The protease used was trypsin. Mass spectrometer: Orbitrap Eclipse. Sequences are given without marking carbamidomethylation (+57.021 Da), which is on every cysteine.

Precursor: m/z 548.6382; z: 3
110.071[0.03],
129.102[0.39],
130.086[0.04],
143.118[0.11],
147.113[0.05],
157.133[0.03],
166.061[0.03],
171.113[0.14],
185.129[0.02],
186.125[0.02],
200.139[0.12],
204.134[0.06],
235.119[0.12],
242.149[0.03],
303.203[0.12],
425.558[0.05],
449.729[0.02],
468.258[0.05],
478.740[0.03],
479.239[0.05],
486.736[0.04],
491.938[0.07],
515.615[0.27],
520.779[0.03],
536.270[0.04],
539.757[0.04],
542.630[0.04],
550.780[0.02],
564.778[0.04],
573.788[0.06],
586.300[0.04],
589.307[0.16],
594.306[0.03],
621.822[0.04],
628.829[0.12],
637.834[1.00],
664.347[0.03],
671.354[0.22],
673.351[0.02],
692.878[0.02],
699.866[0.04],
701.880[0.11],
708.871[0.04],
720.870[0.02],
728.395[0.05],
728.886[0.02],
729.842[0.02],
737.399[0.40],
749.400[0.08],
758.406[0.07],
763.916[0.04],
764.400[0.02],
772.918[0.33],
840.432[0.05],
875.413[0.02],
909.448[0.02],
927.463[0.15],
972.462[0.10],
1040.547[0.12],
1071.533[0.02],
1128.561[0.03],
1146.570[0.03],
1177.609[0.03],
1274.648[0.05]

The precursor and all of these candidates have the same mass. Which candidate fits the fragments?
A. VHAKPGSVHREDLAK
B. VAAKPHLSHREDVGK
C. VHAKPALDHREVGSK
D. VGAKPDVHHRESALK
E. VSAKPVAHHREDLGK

B

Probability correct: 0.99
Assigned peaks:
immonium H 110.071
y1-H2O 129.102
y1-NH3 130.086
a2 143.118
y1 147.113
b2 171.113
y2-H2O 186.125
int(AK) 200.139
y2 204.134
int(PH) 235.119
b3 242.149
y3 303.203
y12 3+ 468.258
y13 3+ 491.938
y14 3+ 515.615
y9 2+ 520.779
prec-H2O 3+ 542.630
y10 2+ 589.307
y11-H2O 2+ 628.829
y11 2+ 637.834
b12 2+ 671.354
y12-H2O 2+ 692.878
y12 2+ 701.880
y13-H2O 2+ 728.395
y13-NH3 2+ 728.886
y13 2+ 737.399
b14 2+ 749.400
y14-H2O 2+ 763.916
y14-NH3 2+ 764.400
y14 2+ 772.918
y7 840.432
y8-H2O 909.448
y8 927.463
y9 1040.547
y10 1177.609
y11 1274.648